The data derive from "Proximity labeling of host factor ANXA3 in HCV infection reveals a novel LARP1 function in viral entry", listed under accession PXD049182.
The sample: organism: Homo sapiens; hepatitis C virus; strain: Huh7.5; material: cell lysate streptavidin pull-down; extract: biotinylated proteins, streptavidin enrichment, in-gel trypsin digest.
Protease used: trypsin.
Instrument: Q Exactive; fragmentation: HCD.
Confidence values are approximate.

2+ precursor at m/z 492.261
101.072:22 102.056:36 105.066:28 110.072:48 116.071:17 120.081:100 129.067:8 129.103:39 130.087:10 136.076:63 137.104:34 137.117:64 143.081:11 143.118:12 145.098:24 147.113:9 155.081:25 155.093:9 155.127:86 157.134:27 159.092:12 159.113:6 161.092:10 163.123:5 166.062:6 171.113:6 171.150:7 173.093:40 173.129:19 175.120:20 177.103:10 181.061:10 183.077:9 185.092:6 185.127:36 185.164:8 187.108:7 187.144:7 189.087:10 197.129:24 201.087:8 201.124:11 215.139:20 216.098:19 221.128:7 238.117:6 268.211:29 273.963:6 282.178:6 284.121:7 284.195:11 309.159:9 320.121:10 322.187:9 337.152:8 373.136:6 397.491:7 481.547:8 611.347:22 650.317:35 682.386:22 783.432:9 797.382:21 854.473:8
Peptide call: EATADDLIK(+8.01), 0.99
Mods: a heavy SILAC label on K9; Intensity explained: 28%; Bonds covered: 6 of 8; Source protein: DNA damage-binding protein 1 (DDB1, Q16531); Precursor neutral mass: 982.507 Da; Residues the ladder does not order: D5-L7
Identified fragments: y1 = 155.127; y2 = 268.211; y5 = 611.347; y6 = 682.386; y7 = 783.432; y8 = 854.473; b2 = 201.087; y1-H2O = 137.117; b2-H2O = 183.077; b3-H2O = 284.121; a1 = 102.056; a2 = 173.093